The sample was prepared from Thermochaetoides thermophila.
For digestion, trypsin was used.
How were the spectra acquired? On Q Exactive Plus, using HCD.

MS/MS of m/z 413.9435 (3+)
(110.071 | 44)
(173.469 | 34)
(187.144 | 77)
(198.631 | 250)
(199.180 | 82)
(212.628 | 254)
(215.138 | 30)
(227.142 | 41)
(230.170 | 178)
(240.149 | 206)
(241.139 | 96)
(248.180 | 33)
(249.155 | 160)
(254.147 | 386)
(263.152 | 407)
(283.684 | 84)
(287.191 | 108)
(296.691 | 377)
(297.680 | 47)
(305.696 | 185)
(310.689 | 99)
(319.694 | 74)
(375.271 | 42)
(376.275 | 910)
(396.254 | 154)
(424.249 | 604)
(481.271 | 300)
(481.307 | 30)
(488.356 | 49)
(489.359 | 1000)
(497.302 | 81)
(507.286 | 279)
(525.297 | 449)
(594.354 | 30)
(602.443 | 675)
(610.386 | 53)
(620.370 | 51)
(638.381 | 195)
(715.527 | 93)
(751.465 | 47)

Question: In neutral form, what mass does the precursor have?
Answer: Multiplying (m/z − 1.00728) by 3 gives a neutral mass of 1238.809 Da.

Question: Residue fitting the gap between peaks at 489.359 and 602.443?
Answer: A gap of 113.084 fits leucine or isoleucine (L/I), residue mass 113.084.

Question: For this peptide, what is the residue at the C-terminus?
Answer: Lysine, symbol K.

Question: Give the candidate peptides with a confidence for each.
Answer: (tmt)-GHTLLIK(tmt)
Estimated probability: 99%
Alternative assignments: none

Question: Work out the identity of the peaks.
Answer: 110.071 = immonium H | 187.144 = TL-CO internal | 212.628 = b2^2 | 215.138 = TL internal | 230.170 = tag ion | 254.147 = b3-H2O^2 | 263.152 = b3^2 | 287.191 = b1 | 310.689 = b4-H2O^2 | 319.694 = b4^2 | 376.275 = y1 | 396.254 = a2 | 424.249 = b2 | 489.359 = y2 | 497.302 = a3 | 507.286 = b3-H2O | 525.297 = b3 | 602.443 = y3 | 610.386 = a4 | 620.370 = b4-H2O | 638.381 = b4 | 715.527 = y4 | 751.465 = b5

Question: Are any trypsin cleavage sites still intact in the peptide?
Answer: No site was missed.

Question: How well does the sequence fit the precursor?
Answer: The calculated m/z comes out at 413.9445, for an error of -2.4 ppm.

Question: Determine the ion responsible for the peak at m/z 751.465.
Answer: m/z 751.465 is due to b5, that is, the first 5 residues (GHTLL), charge 1+.